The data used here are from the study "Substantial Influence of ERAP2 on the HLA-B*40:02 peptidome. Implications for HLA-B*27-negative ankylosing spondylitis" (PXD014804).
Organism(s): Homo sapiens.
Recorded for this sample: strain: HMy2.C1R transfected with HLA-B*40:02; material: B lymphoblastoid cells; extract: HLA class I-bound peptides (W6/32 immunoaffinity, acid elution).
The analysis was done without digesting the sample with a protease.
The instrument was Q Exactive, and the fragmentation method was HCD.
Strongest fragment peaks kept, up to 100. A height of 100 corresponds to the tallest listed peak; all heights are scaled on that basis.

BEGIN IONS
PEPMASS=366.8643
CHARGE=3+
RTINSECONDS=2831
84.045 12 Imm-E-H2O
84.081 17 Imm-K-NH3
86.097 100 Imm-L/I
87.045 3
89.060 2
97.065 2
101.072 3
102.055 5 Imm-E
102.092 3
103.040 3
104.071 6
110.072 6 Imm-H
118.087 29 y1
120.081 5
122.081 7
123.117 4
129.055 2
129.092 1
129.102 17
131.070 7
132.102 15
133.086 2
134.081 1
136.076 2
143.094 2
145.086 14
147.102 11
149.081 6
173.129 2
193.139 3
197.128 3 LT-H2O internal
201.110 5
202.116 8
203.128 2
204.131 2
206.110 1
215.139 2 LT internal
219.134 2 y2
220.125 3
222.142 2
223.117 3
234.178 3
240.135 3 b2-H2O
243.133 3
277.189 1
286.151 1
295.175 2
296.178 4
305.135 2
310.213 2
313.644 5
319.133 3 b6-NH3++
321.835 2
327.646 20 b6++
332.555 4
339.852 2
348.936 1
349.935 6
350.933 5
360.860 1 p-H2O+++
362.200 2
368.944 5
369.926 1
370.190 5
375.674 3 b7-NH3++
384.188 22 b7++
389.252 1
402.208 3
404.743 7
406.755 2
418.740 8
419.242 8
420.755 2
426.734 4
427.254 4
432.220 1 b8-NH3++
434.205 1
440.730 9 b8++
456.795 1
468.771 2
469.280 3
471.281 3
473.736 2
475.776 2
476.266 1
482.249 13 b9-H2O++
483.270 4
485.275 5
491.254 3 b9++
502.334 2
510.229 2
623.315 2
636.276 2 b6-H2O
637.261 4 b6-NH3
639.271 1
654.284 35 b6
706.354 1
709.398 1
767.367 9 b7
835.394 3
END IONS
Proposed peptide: KEDGSHILTV (good, 90%)
Molecular formula: C47H79N13O17
Mass error: -0.6 ppm
Matched intensity: 52%
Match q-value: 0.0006
Source protein: DmX-like protein 2 (DMXL2, Q8TDJ6)
Protein positions: 1176-1185
Observed mass: 1097.571 Da